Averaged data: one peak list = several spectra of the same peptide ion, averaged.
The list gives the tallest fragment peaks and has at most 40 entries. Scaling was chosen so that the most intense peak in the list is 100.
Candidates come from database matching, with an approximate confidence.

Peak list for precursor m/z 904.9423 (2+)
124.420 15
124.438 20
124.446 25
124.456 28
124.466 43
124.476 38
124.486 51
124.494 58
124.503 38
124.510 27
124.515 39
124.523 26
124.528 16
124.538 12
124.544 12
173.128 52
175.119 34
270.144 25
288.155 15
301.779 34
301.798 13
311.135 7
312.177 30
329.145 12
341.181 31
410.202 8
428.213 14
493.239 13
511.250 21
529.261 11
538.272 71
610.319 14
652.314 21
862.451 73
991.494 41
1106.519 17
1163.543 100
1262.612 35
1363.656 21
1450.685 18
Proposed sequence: SISASTVGDEPLNPEHR
P(correct): 99%
Modified residues: none; Chemical formula: C75H121N23O29; Calculated mass: 1807.8701 Da; Cleavages seen: 12 of 16; Taxon: Escherichia coli
Assigned peaks: 1163.543 y10, 862.451 y7, 538.272 y4, 173.128 a2, 991.494 y8, 1262.612 y11, 175.119 y1, 341.181 b4-H2O, 312.177 y2, 270.144 b3-H2O, 1363.656 y12, 652.314 y5, 1450.685 y13, 1106.519 y9, 288.155 b3, 428.213 b5-H2O, 529.261 b6-H2O

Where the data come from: This sample is of Escherichia coli origin. Fragmentation was done with HCD.